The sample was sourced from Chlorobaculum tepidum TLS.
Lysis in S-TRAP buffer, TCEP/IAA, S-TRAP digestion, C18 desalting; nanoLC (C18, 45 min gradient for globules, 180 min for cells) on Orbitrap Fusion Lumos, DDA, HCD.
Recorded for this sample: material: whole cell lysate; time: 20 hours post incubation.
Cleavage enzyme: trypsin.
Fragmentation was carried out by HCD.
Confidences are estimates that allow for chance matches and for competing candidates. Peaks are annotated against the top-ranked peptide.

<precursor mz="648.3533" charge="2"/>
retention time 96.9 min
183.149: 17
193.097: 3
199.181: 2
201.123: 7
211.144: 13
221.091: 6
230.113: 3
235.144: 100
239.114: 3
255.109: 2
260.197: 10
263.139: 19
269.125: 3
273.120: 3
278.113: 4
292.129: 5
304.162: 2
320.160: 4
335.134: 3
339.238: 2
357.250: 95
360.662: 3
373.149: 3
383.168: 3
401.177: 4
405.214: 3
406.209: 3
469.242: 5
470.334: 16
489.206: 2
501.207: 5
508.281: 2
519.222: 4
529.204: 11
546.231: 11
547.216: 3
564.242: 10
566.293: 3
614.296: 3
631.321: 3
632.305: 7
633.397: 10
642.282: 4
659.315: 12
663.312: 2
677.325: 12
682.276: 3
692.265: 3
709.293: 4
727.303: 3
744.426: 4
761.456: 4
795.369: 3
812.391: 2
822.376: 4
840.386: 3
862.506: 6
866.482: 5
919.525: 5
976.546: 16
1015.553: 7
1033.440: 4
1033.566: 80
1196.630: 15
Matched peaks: 260.20 y2 +IK; 357.25 y3 +P; 470.33 y4 +I; 633.40 y5 +Y; 761.46 y6 +Q; 862.51 y7 +T; 919.53 y8 +G; 976.55 y9 +G; 1033.57 y10 +G; 1196.63 y11 +Y; 263.14 b2 +VY; 320.16 b3 +G; 663.31 b7; 339.24 y3-H2O; 744.43 y6-NH3; 1015.55 y10-H2O; 508.28 y10-H2O(2+); 235.14 a2; 183.15 int(IP-CO); 193.10 int(YG-CO); 211.14 int(IP); 221.09 int(YG); 230.11 int(TQ); 273.12 int(GGGT); 278.11 int(YGG); 292.13 int(QY); 335.13 int(YGGG); 405.21 int(QYI)
Rank 1: VYGGGTQYIPIK
Conf.: 0.99
PTMs: none
Monoisotopic mass: 1294.6921 Da
Share of listed intensity explained: 74%
Organism: Chlorobaculum tepidum
Precursor neutral mass: 1294.692 Da
Order not fixed by the main ion series: I11-K12